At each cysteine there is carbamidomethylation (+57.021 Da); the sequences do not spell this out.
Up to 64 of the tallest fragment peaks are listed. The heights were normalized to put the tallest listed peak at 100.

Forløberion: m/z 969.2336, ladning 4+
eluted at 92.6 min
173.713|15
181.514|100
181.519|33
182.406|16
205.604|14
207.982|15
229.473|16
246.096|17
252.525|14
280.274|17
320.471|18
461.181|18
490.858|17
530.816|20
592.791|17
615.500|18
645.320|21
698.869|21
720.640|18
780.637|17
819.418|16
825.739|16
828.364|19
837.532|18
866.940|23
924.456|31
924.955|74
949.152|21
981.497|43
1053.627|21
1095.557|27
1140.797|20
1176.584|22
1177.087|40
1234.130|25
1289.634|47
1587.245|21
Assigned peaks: 645.320 y11(2+), 819.418 b7, 866.940 y15(2+), 924.456 y16(2+), 1095.557 b9, 1176.584 y20(2+), 1177.087 y20(2+) iso1, 1289.634 y11
Match: VSVQYLEIYNEALYDLLDITTQPHEISIYESSK
Match confidence: about even, 60%
Close rivals: other [about even, 40%]

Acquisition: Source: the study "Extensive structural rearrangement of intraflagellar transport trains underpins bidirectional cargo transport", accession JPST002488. Derived from Chlamydomonas reinhardtii. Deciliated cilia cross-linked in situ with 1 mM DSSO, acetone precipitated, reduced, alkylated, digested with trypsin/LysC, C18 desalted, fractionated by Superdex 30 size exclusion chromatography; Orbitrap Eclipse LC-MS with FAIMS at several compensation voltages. Sample conditions: strain: CC-4422 (dhc1b-3, mt+); genotype: dhc1b-3 temperature-sensitive dynein-2 heavy chain mutant; material: cilia; treatment: 34 °C for 10 hours, in situ DSSO cross-linking; medium: Tris-acetate-phosphate (TAP); extract: DSSO cross-linked peptides, size exclusion chromatography fraction; fraction: SEC B2. Protease used: trypsin. What were the spectra measured on? Orbitrap Eclipse.